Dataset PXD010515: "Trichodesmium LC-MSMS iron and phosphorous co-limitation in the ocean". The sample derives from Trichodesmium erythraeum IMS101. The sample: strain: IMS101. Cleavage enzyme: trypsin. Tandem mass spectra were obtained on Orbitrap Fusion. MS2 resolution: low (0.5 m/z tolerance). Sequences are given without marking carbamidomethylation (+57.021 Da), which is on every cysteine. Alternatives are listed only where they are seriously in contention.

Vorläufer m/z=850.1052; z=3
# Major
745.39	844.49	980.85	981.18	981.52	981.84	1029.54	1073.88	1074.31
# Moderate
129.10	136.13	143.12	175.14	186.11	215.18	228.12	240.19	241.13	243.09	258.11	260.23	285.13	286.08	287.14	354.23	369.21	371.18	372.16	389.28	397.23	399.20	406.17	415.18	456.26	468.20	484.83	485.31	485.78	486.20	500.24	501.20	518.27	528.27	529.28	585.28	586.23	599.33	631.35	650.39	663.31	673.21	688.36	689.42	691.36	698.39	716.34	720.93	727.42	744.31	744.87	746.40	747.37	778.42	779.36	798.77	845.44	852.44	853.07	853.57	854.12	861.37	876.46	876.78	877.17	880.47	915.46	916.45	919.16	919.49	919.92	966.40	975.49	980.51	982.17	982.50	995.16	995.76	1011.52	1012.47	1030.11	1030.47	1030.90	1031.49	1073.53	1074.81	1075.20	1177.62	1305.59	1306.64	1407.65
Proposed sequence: N[+0.9840]GILEYIEKDETINAVGGLEELK
Posterior probability: 0.98
Chemical formula: C112H182N26O41; Theoretical neutral mass: 2547.2956 Da; Explained intensity: 32%; Source protein: Uncharacterized AAA domain-containing protein ycf46 (Tery_1047, Q117A5); Residues: 219-241; Neutral mass: 2547.294 Da
Peak annotations:
745.39  y7
844.49  y8
1029.54  y10
746.40  y7 isotope
286.08  b3
845.44  y8 isotope
853.07  b15^2+
915.46  y9
258.11  a3
371.18  y3-18 or a4
528.27  b5
518.27  y4
399.20  b4
744.31  y14^2+
691.36  b6
243.09  y2-17
1012.47  y10-17
500.24  y4-18 or a5
260.23  y2
129.10  y1-18
688.36  y6
1305.59  b11
1306.64  b11 isotope
389.28  y3
631.35  y5
673.21  b6-18
663.31  a6
136.13  immonium Y
727.42  y7-18